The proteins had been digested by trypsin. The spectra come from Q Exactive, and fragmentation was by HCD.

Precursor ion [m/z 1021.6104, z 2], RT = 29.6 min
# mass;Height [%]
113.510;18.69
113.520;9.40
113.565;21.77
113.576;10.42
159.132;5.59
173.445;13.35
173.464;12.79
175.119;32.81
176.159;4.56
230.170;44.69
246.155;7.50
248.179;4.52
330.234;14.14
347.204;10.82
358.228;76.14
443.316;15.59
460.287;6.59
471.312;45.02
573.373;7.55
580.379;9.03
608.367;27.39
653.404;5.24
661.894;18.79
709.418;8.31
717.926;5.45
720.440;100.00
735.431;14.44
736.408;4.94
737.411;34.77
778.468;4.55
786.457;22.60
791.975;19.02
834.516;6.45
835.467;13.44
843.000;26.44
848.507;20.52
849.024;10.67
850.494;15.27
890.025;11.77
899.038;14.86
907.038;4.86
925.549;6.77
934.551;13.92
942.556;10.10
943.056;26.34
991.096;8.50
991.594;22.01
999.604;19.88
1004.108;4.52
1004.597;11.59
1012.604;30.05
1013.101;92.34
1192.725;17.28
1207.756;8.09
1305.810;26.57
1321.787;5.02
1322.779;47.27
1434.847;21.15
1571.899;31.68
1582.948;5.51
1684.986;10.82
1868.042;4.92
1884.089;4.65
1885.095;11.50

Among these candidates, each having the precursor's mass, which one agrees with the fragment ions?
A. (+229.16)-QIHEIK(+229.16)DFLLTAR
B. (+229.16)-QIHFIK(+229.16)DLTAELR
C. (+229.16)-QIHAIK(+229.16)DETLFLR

The peptide is (+229.16)-QIHEIK(+229.16)DFLLTAR (A). Match counts for b and y ions: 30 for A, 11 for B and 11 for C.

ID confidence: confident, 99%
Peak labels: y1 at 175.119; y2 at 246.155; y3 at 347.204; y4 at 460.287; y5 at 573.373; y6 at 720.440; y7 at 835.467; y8 at 1192.725; y9 at 1305.810; y9++ at 653.404; y10 at 1434.847; y10++ at 717.926; y11 at 1571.899; y11++ at 786.457; y12 at 1684.986; y12++ at 843.000; b1 at 358.228; b2 at 471.312; b3 at 608.367; b4 at 737.411; b5 at 850.494; b6 at 1207.756; b7 at 1322.779; b7++ at 661.894; b8++ at 735.431; b9 at 1582.948; b9++ at 791.975; b10++ at 848.507; b11++ at 899.038; b12++ at 934.551; y10-NH3++ at 709.418; b11-H2O++ at 890.025; b12-H2O++ at 925.549; a1 at 330.234; a2 at 443.316; a3 at 580.379; parent-H2O++ at 1012.604; parent-NH3++ at 1013.101; whole tag at 230.170